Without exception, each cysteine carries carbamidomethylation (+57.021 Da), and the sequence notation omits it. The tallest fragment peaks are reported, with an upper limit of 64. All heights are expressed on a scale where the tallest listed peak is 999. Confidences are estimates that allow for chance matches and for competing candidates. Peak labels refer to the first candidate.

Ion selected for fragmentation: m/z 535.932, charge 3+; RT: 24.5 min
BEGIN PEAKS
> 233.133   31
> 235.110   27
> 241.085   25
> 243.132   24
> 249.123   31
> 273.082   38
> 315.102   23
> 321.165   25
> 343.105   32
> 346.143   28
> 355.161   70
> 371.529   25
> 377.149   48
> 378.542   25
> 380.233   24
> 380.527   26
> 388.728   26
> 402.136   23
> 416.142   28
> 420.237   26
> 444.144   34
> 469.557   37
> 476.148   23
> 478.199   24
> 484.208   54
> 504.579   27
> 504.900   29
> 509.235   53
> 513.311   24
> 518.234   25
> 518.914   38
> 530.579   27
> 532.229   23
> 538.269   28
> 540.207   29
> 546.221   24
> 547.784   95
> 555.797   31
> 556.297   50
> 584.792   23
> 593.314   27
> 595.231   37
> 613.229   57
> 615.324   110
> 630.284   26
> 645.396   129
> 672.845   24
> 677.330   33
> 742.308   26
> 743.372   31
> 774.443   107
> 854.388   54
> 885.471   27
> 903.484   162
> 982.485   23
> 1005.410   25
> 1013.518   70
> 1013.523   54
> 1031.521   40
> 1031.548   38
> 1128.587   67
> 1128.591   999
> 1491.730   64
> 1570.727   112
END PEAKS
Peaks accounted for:
645.40  y5
774.44  y6 +E
903.48  y7 +E
1031.55  y8 +Q
1128.59  y9 +P
615.32  y10^2 +T
1491.73  y12 +DF
377.15  b3 +NDF
478.20  b4 +T
885.47  y7-18
1013.52  y8-18
555.80  y9-18^2
556.30  y9-17^2
249.12  int FT
355.16  int PQE
484.21  int PQEE
Shortlist:
#1 NDFTPQEEEQIKK	0.99
Modifications: none | Monoisotopic mass: 1604.7682 Da | Cleavages seen: 7 of 12 | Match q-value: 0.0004 | Neutral mass: 1604.774 Da | Order not shown by the fragments: D2-F3, E9-K13

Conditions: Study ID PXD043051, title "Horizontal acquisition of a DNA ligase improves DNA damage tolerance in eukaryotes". The sample is from Adineta vaga. The sample: material: whole animal soluble protein extract. Proteins were proteolysed with trypsin. Mass spectrometer used: timsTOF Pro.